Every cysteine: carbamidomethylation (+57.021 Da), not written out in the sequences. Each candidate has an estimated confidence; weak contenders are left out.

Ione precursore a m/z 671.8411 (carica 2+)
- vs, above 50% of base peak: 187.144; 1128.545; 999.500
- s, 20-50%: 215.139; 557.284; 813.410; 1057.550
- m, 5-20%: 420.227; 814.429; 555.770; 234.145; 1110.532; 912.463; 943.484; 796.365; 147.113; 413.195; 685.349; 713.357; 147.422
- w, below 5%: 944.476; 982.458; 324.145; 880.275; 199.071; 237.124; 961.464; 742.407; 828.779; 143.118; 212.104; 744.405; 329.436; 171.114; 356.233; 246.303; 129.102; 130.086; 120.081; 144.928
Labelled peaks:
| m/z | ion |
|---|---|
| 147.113 | y1 +K |
| 234.145 | y2 +S |
| 420.227 | y3 +W |
| 557.284 | y4 +H |
| 685.349 | y5 +Q |
| 813.410 | y6 +Q |
| 912.463 | y7 +V |
| 999.500 | y8 +S |
| 1128.545 | y9 +E |
| 215.139 | b2 +TL |
| 129.102 | y1-H2O |
| 130.086 | y1-NH3 |
| 796.365 | y6-NH3 |
| 1110.532 | y9-H2O |
| 555.770 | y9-H2O 2+ |
| 187.144 | a2 |
| 324.145 | internal HW |
Ranked matches: {"TLESVQQHWSK": "very strong"}
Molecular formula: C59H91N17O19 | Calculated monoisotopic mass: 1341.6677 Da | Precursor error: -0.0 ppm | Matched intensity: 76% | Bond coverage: 9 of 10 | Taxon: Trichoplusia ni | Precursor neutral mass: 1341.668 Da | Residues the ladder does not order: T1-L2

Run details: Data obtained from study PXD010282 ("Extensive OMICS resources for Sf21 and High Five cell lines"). Organisms in this study: Spodoptera frugiperda and Trichoplusia ni. Sample details: strain: High Five; material: cells; extract: tryptic peptides, high pH reversed-phase prefractionated; method: MaxQuant Andromeda peak list, HCD FTMS. The digest was prepared with trypsin. Processing: isotope clusters collapsed and converted to charge 1; other peaks left as measured.